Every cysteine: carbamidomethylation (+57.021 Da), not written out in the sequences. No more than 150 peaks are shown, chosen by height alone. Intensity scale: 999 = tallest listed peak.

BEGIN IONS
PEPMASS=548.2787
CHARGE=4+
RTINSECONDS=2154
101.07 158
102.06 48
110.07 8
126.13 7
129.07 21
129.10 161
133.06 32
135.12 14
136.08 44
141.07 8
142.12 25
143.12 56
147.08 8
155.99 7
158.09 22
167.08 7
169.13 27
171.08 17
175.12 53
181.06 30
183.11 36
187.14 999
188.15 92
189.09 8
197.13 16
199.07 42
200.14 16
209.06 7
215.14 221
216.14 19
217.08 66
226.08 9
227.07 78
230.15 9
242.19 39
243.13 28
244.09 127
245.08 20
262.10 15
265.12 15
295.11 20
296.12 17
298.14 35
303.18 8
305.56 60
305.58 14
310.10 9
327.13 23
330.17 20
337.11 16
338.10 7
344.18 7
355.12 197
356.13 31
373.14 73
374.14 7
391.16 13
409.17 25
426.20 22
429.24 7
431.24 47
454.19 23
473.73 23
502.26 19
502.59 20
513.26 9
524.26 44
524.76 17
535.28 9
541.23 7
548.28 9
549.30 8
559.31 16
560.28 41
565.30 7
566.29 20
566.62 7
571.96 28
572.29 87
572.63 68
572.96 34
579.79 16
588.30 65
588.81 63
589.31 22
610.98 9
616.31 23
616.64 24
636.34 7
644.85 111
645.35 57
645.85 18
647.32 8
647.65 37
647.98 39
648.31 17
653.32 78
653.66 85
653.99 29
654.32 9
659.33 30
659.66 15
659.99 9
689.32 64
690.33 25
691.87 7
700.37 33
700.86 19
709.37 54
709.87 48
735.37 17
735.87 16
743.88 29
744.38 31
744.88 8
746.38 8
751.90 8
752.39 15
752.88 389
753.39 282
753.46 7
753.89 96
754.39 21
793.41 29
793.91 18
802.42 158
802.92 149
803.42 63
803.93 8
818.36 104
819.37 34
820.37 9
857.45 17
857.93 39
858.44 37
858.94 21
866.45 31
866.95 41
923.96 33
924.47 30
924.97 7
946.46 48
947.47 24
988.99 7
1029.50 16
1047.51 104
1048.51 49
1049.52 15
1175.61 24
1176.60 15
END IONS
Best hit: TLEDQVSELKTKEEEQQR (confidence 99%)
Error: +2.1 ppm | Matched intensity: 78% | Bonds covered: 16 of 17 | Protein: Myosin-1 (Myh1, Q5SX40) | Position in protein: 1258-1275 | Protein's organism: Mus musculus | Measured neutral mass: 2189.086 Da | Residues whose order the peaks leave open: T1-L2
Peaks accounted for: a2 187.14, y12^2 752.88, y12^2 13C 753.39, b2 215.14, int(EDQ-H2O) 355.12, y13^2 802.42, Q immonium 101.07, y13^2 13C 802.92, int(DQ) 244.09, y10^2 644.85, y6 818.36, y8 1047.51, y12^2 13C2 753.89, a2 13C 188.15, b10^2 572.29, int(ED-H2O) 227.07, int(EDQ) 373.14, int(SE) 217.08, y9^2 588.30, y5 689.32, y9^2 13C 588.81, y13^2 13C2 803.42, y10^2 13C 645.35, y11^2 709.37, y1 175.12, y8 13C 1048.51, E immonium 102.06, y7 946.46, y11^2 13C 709.87, y3 431.24, y8^2 524.26, int(SE-H2O) 199.07, y4 560.28, y14^2 13C 866.95, y14-NH3^2 857.93, int(LK) 242.19, y14-NH3^2 13C 858.44, y6 13C 819.37, y15^2 923.96, y11-H2O^2 700.37, int(EDQ-H2O) 13C 356.13, y12-NH3^2 744.38, y14^2 866.45, y16^3 659.33, y15^2 13C 924.47, y12-H2O^2 743.88, y13-H2O^2 793.41, int(LE) 243.13, y5 13C 690.33, y15^3 13C 616.64, y9 1175.61, y7 13C 947.47, y15^3 616.31, y7^2 473.73, y1-NH3 158.09, y9^2 13C2 589.31, y14-NH3^2 13C2 858.94, y12^2 13C3 754.39, int(ED) 245.08, int(SEL) 330.17, y12^3 13C 502.59, y11-H2O^2 13C 700.86, y12^3 502.26, b2 13C 216.14, y13-H2O^2 13C 793.91, y10^2 13C2 645.85, y8^2 13C 524.76, y14-H2O^2 857.45, y9-NH3^2 579.79, b2-H2O 197.13, y8-H2O 1029.50, y8 13C2 1049.52, y16^3 13C 659.66, int(KT) 230.15, y16^3 13C2 659.99, y13^3 535.28, y6 13C2 820.37, y13^2 13C3 803.93, int(SE-CO) 189.09, y2 303.18, y12-NH3^2 13C 744.88, int(EDQ) 13C 374.14, y15^2 13C2 924.97, int(VSEL) 429.24, y10-NH3^2 636.34, b3 344.18

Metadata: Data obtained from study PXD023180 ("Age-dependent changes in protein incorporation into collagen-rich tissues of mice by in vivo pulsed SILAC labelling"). Taxon: Mus musculus. Experimental condition: treatment: pulsed SILAC heavy lysine diet. The proteins were cleaved with trypsin. Method used for fragmentation: HCD.